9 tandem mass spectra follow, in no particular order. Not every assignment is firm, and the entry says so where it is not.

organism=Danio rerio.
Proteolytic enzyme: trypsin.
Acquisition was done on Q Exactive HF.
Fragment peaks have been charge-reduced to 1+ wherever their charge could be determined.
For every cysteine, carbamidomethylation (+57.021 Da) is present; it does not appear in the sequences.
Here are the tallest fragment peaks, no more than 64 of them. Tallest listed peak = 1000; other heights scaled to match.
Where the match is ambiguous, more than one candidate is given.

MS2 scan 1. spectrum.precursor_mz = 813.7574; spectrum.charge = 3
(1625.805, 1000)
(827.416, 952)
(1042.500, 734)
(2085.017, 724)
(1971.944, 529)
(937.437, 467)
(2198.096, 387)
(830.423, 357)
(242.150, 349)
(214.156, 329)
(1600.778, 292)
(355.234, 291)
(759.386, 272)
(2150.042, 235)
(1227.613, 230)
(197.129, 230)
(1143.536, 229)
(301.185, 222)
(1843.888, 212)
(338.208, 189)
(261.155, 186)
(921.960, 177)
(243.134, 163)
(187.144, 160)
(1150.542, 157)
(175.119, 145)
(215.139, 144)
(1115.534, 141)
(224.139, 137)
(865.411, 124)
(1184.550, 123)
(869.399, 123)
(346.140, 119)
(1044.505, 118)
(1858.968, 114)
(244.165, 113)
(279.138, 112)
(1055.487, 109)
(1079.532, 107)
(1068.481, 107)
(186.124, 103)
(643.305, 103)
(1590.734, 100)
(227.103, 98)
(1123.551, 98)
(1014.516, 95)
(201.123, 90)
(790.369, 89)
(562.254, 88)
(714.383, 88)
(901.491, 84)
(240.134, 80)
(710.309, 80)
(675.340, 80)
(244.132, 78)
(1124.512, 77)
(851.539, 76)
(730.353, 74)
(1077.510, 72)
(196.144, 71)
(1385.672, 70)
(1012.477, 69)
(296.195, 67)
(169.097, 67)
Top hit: QLILELESQSAGKPDAPCQINK
Estimated confidence: secure
Also possible: nothing close
Backbone bonds with an ion: 12 of 21 | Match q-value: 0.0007 | Measured neutral mass: 2438.250 Da | Order taken from the database: Q1-L2, S8-Q9, S10-A11, G12-K13, P14-D15, P17-I20, N21-K22
Ion assignments:
| m/z | ion |
|---|---|
| 261.155 | y2 |
| 759.386 | y6 |
| 830.423 | y7 |
| 1042.500 | y9 |
| 1227.613 | y11 |
| 1385.672 | y13 |
| 1600.778 | y15 |
| 865.411 | y16++ |
| 921.960 | y17++ |
| 1971.944 | y18 |
| 2085.017 | y19 |
| 2198.096 | y20 |
| 242.150 | b2 |
| 355.234 | b3 |
| 244.132 | y2-NH3 |
| 224.139 | b2-H2O |
| 338.208 | b3-NH3 |
| 214.156 | a2 |
| 169.097 | internal AP |
| 186.124 | internal GK |
| 215.139 | internal LE-CO |
| 243.134 | internal LE |

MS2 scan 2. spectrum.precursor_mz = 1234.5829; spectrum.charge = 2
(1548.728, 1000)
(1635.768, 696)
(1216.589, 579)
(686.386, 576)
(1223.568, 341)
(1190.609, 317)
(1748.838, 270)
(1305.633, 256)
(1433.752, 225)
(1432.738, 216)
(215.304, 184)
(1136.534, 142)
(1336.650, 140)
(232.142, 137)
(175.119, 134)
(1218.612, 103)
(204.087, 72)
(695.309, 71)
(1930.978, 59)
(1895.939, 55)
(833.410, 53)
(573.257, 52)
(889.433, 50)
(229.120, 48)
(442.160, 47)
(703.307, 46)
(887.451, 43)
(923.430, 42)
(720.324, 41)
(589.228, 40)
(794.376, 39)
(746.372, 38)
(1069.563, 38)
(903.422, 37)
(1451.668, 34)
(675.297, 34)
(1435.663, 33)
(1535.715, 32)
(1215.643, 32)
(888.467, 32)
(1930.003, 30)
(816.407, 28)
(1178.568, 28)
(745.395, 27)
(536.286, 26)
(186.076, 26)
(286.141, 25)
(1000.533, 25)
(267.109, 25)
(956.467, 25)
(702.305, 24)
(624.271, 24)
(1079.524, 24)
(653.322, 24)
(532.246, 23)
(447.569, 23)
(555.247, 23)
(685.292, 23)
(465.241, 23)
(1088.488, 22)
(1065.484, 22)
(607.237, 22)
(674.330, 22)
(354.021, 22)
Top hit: IDENTFLSPDISGGVEVYNADGR
Estimated confidence: secure
Also possible: nothing close
Backbone bonds with an ion: 16 of 22 | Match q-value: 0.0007 | Measured neutral mass: 2467.151 Da | Order taken from the database: I1-D2, E3-T5, G14-V15, N19-D21
Ion assignments:
| m/z | ion |
|---|---|
| 175.119 | y1 |
| 232.142 | y2 |
| 532.246 | y5 |
| 695.309 | y6 |
| 794.376 | y7 |
| 923.430 | y8 |
| 1079.524 | y10 |
| 1136.534 | y11 |
| 1223.568 | y12 |
| 1336.650 | y13 |
| 1451.668 | y14 |
| 1548.728 | y15 |
| 1635.768 | y16 |
| 1748.838 | y17 |
| 1895.939 | y18 |
| 229.120 | b2 |
| 573.257 | b5 |
| 720.324 | b6 |
| 833.410 | b7 |
| 555.247 | b5-H2O |
| 702.305 | b6-H2O |
| 703.307 | b6-NH3 |
| 903.422 | b8-NH3 |
| 286.141 | internal GVE |

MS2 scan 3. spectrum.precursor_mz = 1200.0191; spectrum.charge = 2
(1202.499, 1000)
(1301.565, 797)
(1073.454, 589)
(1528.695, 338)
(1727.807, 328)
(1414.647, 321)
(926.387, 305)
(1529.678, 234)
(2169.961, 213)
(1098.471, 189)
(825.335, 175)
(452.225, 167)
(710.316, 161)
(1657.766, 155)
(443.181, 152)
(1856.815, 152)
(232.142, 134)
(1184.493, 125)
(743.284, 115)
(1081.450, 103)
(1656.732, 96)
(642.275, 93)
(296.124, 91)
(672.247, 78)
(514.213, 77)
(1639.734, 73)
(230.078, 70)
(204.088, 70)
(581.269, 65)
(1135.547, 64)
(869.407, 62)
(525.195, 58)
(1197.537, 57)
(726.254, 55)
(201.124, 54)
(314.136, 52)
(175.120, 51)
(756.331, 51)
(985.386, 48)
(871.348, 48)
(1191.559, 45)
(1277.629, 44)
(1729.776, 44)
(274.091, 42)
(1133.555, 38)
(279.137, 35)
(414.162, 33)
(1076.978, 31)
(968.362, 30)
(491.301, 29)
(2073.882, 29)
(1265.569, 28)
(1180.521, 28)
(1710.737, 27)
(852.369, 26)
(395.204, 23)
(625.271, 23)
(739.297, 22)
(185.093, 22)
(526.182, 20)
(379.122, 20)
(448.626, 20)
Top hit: DNPSEEAQNLVEFTDEEGYGR
Estimated confidence: secure
Also possible: nothing close
Backbone bonds with an ion: 17 of 20 | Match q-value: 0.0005 | Measured neutral mass: 2398.024 Da | Order taken from the database: D1-N2, P3-S4
Ion assignments:
| m/z | ion |
|---|---|
| 175.120 | y1 |
| 232.142 | y2 |
| 395.204 | y3 |
| 452.225 | y4 |
| 581.269 | y5 |
| 710.316 | y6 |
| 825.335 | y7 |
| 926.387 | y8 |
| 1073.454 | y9 |
| 1202.499 | y10 |
| 1301.565 | y11 |
| 1414.647 | y12 |
| 1528.695 | y13 |
| 2169.961 | y19 |
| 230.078 | b2 |
| 414.162 | b4 |
| 672.247 | b6 |
| 743.284 | b7 |
| 871.348 | b8 |
| 985.386 | b9 |
| 1098.471 | b10 |
| 1197.537 | b11 |
| 1184.493 | y10-H2O |
| 642.275 | y11-H2O++ |
| 756.331 | y13-NH3++ |
| 1639.734 | y14-NH3 |
| 1076.978 | y19-NH3++ |
| 525.195 | b5-H2O |
| 526.182 | b5-NH3 |
| 726.254 | b7-NH3 |
| 968.362 | b9-NH3 |
| 1081.450 | b10-NH3 |
| 1180.521 | b11-NH3 |
| 185.093 | internal PS |
| 296.124 | internal PSE-H2O |
| 314.136 | internal PSE |
| 443.181 | internal PSEE |
| 514.213 | internal PSEEA |

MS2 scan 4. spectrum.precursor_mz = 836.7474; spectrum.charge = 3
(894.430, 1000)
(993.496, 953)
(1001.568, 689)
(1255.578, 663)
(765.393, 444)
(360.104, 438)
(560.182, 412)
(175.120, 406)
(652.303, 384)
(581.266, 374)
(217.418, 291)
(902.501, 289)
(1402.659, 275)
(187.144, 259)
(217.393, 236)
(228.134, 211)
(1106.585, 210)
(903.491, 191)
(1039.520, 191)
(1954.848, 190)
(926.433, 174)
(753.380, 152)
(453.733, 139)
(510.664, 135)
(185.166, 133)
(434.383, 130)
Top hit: APQESLNEGITDFLVELANYER
Estimated confidence: probable
Also possible: nothing close
Backbone bonds with an ion: 10 of 21 | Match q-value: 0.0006 | Measured neutral mass: 2507.220 Da | Order taken from the database: A1-G9, T11-D12, N19-E21
Ion assignments:
| m/z | ion |
|---|---|
| 175.120 | y1 |
| 581.266 | y4 |
| 652.303 | y5 |
| 765.393 | y6 |
| 894.430 | y7 |
| 993.496 | y8 |
| 1106.585 | y9 |
| 926.433 | b9 |
| 1039.520 | b10 |
| 1255.578 | b12 |
| 1402.659 | b13 |
| 228.134 | internal LN |

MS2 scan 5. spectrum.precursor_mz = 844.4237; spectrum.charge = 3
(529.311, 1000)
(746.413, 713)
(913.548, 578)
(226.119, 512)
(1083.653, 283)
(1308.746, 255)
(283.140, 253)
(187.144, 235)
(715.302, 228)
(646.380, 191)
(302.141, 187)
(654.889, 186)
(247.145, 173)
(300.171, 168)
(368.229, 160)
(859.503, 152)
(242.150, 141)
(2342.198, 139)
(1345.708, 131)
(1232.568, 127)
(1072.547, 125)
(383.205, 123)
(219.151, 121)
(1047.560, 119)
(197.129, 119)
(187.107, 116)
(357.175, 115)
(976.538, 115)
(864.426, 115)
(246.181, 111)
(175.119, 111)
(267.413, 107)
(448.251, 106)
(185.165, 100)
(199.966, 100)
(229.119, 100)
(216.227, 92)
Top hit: LWYCDLNEEPQGITGLLPWVK
Estimated confidence: probable
Also possible: nothing close
Backbone bonds with an ion: 6 of 20 | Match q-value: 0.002 | Measured neutral mass: 2530.249 Da | Order taken from the database: L1-W2, Y3-E9, P10-Q11, G12-I13, T14-L17, P18-W19, V20-K21
Ion assignments:
| m/z | ion |
|---|---|
| 246.181 | y2 |
| 529.311 | y4 |
| 913.548 | y8 |
| 1083.653 | y10 |
| 1308.746 | y12 |
| 654.889 | y12++ |
| 300.171 | b2 |
| 646.380 | y12-NH3++ |
| 283.140 | internal PQG |
| 357.175 | internal LNE |
| 383.205 | internal PWV |

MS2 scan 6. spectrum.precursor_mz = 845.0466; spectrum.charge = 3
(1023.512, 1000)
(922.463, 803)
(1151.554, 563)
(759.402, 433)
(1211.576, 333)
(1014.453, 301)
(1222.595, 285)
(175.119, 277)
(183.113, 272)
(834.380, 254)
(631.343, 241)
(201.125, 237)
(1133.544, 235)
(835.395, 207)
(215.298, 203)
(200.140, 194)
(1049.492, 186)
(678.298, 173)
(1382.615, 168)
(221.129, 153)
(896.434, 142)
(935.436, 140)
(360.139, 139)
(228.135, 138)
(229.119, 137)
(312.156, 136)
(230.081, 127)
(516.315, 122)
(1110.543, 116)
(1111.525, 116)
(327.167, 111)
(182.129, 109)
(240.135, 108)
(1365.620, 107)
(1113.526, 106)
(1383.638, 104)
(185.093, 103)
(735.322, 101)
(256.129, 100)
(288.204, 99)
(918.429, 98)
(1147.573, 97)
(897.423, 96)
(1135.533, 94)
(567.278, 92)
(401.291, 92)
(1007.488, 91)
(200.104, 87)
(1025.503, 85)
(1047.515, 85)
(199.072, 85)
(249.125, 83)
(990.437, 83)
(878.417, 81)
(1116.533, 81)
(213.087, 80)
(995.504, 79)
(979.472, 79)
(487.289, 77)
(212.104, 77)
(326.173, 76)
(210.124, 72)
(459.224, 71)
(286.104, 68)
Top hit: SPAAGMYGVTSECAQTYQDDLLR
Estimated confidence: secure
Also possible: nothing close
Backbone bonds with an ion: 17 of 22 | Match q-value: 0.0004 | Measured neutral mass: 2532.118 Da | Order taken from the database: S1-P2, G5-Y7, S11-C13
Ion assignments:
| m/z | ion |
|---|---|
| 175.119 | y1 |
| 288.204 | y2 |
| 401.291 | y3 |
| 516.315 | y4 |
| 631.343 | y5 |
| 759.402 | y6 |
| 922.463 | y7 |
| 1023.512 | y8 |
| 1151.554 | y9 |
| 1222.595 | y10 |
| 185.093 | b2 |
| 256.129 | b3 |
| 327.167 | b4 |
| 678.298 | b7 |
| 735.322 | b8 |
| 834.380 | b9 |
| 935.436 | b10 |
| 1133.544 | y9-H2O |
| 567.278 | y9-H2O++ |
| 1365.620 | y11-NH3 |
| 228.135 | a3 |
| 183.113 | internal VT-H2O |
| 200.104 | internal AQ |
| 201.125 | internal VT |
| 229.119 | internal DL |
| 240.135 | internal PAA |

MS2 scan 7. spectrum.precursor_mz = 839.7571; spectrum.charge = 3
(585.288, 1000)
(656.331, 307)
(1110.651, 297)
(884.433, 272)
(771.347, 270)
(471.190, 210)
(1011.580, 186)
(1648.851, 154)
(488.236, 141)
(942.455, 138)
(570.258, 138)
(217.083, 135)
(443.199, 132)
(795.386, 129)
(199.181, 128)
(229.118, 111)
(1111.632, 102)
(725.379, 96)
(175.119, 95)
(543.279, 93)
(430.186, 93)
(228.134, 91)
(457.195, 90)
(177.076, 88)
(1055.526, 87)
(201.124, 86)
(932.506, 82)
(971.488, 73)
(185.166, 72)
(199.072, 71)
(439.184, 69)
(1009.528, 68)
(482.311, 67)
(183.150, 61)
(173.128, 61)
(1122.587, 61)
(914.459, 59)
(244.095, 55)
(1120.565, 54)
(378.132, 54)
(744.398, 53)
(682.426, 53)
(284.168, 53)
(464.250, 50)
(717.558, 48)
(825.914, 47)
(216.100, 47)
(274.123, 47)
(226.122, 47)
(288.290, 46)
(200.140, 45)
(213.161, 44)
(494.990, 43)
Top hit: SEVNLLSLLSTFDDVLDAPPEDK
Estimated confidence: probable
Also possible: nothing close
Backbone bonds with an ion: 8 of 22 | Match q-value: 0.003 | Measured neutral mass: 2516.249 Da | Order taken from the database: S1-E2, V3-N4, L6-V15, P20-K23
Ion assignments:
| m/z | ion |
|---|---|
| 488.236 | y4 |
| 585.288 | y5 |
| 656.331 | y6 |
| 771.347 | y7 |
| 884.433 | y8 |
| 217.083 | b2 |
| 430.186 | b4 |
| 543.279 | b5 |
| 199.072 | b2-H2O |
| 725.379 | b7-H2O |
| 378.132 | internal FDD |
| 439.184 | internal PPED |

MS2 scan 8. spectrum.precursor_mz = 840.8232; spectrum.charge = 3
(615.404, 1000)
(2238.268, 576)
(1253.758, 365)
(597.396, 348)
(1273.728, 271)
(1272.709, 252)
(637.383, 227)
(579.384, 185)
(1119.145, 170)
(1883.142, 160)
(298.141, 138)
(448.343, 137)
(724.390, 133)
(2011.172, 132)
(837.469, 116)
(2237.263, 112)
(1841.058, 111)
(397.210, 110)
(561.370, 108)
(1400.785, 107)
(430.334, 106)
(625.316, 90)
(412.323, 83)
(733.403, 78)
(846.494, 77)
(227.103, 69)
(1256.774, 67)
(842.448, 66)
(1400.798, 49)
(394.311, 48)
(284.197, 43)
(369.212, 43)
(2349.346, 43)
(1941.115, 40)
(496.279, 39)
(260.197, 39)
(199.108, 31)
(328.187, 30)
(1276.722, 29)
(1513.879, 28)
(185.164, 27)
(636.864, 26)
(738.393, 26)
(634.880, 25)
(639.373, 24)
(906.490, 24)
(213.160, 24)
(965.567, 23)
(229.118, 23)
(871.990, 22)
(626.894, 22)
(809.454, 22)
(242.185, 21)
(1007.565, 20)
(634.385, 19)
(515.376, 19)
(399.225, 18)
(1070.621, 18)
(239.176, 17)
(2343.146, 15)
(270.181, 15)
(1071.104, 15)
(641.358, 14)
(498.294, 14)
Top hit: AVIPEAVVEVLKPETVISESAVIK
Estimated confidence: probable
Also possible: nothing close
Backbone bonds with an ion: 10 of 23 | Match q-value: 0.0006 | Measured neutral mass: 2519.448 Da | Order taken from the database: A1-I3, A6-V7, V8-V10, P13-V16, S18-V22, I23-K24
Ion assignments:
| m/z | ion |
|---|---|
| 260.197 | y2 |
| 733.403 | y7 |
| 846.494 | y8 |
| 1272.709 | y12 |
| 636.864 | y12++ |
| 1400.798 | y13 |
| 1513.879 | y14 |
| 1841.058 | y17 |
| 2011.172 | y19 |
| 1070.621 | y20++ |
| 2237.263 | y21 |
| 1119.145 | y21++ |
| 284.197 | b3 |
| 1007.565 | b10 |
| 242.185 | y2-H2O |

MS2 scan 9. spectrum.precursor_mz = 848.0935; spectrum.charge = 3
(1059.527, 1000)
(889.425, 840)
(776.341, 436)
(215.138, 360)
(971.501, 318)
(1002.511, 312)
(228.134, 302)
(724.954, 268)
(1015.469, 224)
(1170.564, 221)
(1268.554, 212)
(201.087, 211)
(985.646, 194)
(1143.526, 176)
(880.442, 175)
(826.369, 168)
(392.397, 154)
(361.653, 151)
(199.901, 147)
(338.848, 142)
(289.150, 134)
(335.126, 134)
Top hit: EEWSGLLAELVQQGLIDEDAAQK
Estimated confidence: uncertain
Also possible: nothing close
Measured neutral mass: 2541.259 Da
Ion assignments:
| m/z | ion |
|---|---|
| 776.341 | y7 |
| 889.425 | y8 |
| 1002.511 | y9 |
| 1059.527 | y10 |
| 1015.469 | b9 |
| 1170.564 | y11-NH3 |
| 201.087 | internal AE |
| 228.134 | internal VQ |